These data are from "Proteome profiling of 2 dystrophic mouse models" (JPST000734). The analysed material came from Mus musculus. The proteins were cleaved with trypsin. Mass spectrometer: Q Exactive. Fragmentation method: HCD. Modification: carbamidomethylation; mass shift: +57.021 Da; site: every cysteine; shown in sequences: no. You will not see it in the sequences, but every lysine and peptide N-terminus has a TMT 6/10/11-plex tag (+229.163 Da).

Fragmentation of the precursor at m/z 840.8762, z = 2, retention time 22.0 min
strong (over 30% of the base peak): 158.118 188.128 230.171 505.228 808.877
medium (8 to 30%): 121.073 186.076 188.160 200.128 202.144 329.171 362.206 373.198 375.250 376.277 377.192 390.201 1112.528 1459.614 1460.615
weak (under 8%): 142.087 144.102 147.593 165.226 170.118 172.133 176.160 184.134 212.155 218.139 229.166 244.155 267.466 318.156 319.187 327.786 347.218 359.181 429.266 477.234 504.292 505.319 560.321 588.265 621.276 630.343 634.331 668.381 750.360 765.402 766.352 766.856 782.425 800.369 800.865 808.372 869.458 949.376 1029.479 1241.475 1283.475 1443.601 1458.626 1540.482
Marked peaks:
y1 +K: 376.277
y2 +E: 505.319
y3 +Y: 668.381
y4 +N: 782.425
y5 +S: 869.458
y6 +C: 1029.479
b1 +C: 390.201
b2 +D: 505.228
y4-NH3: 765.402
y7-CH4SO: 1112.528
b3-CH4SO: 588.265
b6-CH4SO: 949.376
b8-CH4SO: 1241.475
a1: 362.206
a2: 477.234
p-CH4SO^2+: 808.877
cleaved tag: 230.171
Peptide matches:
* CDM(ox)CSNYEK, 99%
Formula: C62[13C]8H111N15[15N]2O24S3
Mass error: +1.2 ppm
Matched intensity: 42%
Bond coverage: 8 of 8
Protein: Rab GTPase-binding effector protein 1 (Rabep1, O35551)
Position in protein: 533-541
Precursor neutral mass: 1679.738 Da
Order not shown by the fragments: none